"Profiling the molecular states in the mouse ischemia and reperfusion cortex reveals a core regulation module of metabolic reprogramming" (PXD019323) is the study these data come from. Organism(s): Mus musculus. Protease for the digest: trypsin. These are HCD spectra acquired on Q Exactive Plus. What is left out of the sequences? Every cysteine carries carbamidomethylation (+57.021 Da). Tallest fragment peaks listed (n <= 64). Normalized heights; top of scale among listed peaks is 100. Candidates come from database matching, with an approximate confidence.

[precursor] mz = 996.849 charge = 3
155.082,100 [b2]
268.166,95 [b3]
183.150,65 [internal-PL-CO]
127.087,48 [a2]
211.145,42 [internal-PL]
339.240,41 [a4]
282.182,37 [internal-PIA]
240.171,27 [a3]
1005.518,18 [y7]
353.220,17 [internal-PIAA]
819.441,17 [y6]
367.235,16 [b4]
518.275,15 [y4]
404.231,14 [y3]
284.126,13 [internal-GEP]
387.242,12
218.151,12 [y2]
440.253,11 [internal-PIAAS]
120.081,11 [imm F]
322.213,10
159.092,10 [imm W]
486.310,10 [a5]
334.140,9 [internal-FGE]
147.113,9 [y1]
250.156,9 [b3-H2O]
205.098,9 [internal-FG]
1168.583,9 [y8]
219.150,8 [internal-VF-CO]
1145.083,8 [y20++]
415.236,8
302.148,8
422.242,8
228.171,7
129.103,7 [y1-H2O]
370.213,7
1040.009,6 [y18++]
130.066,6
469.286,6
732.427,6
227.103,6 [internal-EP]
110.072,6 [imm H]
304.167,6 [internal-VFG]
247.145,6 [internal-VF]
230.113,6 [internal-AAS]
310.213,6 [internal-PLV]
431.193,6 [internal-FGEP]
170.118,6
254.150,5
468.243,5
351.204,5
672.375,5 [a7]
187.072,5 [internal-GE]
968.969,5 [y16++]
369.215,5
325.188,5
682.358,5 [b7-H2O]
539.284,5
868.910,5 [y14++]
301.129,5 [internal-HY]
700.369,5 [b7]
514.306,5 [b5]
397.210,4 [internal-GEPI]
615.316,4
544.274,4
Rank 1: GPLVFGEPIAASLGTDGTHYWSK(hib)NWAK (90%)
Calculated mass: 2987.4818 Da; Cleavages seen: 15 of 26; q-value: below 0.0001; Protein: Dihydropyrimidinase-related protein 1 (Crmp1, P97427); Position in protein: 271-297; Taxon: Mus musculus; Observed mass: 2987.525 Da